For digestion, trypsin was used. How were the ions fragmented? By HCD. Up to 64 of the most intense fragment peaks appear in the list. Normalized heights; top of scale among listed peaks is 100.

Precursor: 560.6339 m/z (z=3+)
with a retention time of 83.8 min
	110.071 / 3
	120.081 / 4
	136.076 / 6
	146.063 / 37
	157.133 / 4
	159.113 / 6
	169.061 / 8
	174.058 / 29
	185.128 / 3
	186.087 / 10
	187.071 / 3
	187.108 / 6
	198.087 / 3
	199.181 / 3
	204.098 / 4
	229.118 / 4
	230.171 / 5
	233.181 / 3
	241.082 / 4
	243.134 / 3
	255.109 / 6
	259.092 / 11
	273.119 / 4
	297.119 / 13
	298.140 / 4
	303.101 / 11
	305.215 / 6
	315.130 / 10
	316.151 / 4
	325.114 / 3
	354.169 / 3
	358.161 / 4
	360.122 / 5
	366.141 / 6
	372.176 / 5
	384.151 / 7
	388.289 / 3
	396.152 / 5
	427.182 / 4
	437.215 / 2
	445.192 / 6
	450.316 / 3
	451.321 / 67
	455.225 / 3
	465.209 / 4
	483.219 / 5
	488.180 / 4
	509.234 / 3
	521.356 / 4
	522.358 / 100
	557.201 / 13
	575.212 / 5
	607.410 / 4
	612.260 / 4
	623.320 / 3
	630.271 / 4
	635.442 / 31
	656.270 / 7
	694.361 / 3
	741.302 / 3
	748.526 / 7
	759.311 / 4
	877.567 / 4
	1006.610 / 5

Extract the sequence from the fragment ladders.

Precursor m/z 560.6339, charge 3+, neutral mass 1678.880 Da.

The y-ion series, read from the C-terminus, with a start of 19.018 (water plus a proton):
y1 451.321: +432.303 = K(+304.21)
y2 522.358: +71.037 = A
y3 635.442: +113.084 = L/I
y4 748.526: +113.084 = L/I
y5 877.567: +129.041 = E
y6 1006.610: +129.043 = E
Delta mass, final y ion to intact peptide (MH+): 673.28 = an unassigned stretch

b series read N-terminus first; origin at a proton (1.007):
b1 174.058: +173.051 = M with the terminal +42.01
b2 303.101: +129.043 = E
b3 360.122: +57.021 = G
b4 488.180: +128.058 = Q
b5 575.212: +87.032 = S

Joining the ladders at b 575.212 and y 1006.610: 99.07 = V

Answer: the peptide is (ac)-MEGQSVEELLAK(tmtpro), with calculated mass 1678.877 Da. Caveat: nothing in these steps tells L from I.

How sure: 0.99
Annotation: [(146.06, "a1"), (157.13, "internal-LA-CO"), (159.11, "internal-SV-CO"), (169.06, "internal-EG-H2O"), (174.06, "b1"), (185.13, "internal-LA"), (186.09, "internal-GQ"), (187.07, "internal-EG"), (187.11, "internal-SV"), (229.12, "internal-VE"), (241.08, "internal-EE-H2O"), (243.13, "internal-EL"), (255.11, "internal-GQS-H2O"), (259.09, "internal-EE"), (273.12, "internal-GQS"), (297.12, "internal-EGQ-H2O"), (298.14, "internal-SVE-H2O"), (303.10, "b2"), (305.22, "cleaved tag"), (315.13, "internal-EGQ"), (316.15, "internal-SVE"), (358.16, "internal-VEE"), (360.12, "b3"), (372.18, "internal-EEL"), (445.19, "internal-SVEE"), (451.32, "y1"), (488.18, "b4"), (522.36, "y2"), (557.20, "b5-H2O"), (575.21, "b5"), (635.44, "y3"), (656.27, "b6-H2O"), (748.53, "y4"), (877.57, "y5"), (1006.61, "y6")]